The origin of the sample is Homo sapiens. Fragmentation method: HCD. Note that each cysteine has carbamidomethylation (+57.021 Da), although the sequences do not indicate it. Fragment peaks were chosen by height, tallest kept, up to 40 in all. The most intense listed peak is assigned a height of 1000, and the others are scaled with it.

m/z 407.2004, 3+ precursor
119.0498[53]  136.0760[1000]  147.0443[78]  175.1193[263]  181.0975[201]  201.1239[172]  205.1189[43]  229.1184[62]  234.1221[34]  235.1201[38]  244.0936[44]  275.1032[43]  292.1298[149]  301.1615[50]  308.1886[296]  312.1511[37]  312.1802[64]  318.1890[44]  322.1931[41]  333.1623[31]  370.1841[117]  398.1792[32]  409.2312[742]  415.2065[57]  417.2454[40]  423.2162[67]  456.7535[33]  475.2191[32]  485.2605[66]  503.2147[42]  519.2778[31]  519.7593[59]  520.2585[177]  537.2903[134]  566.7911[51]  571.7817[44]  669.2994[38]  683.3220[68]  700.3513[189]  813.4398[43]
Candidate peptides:
- YQDLYQPHR (prob. 0.99)
Elemental formula: C55H78N16O16
Calculated monoisotopic mass: 1218.5782 Da
Bonds covered: 7 of 8
Protein: Voltage-dependent L-type calcium channel subunit beta-3 (CACNB3, P54284)
Residues: 433-441
Measured neutral mass: 1218.579 Da
Fragment assignments:
- 136.08: Y immonium
- 175.12: y1
- 201.12: internal-DL-CO
- 205.12: y3 2+
- 229.12: internal-DL
- 235.12: internal-PH
- 244.09: internal-QD
- 275.10: b2-NH3
- 292.13: b2
- 312.18: y2
- 409.23: y3
- 503.21: b4-NH3
- 519.28: y4-H2O
- 519.76: y8-H2O 2+
- 520.26: y4-NH3
- 537.29: y4
- 683.32: y5-NH3
- 700.35: y5
- 813.44: y6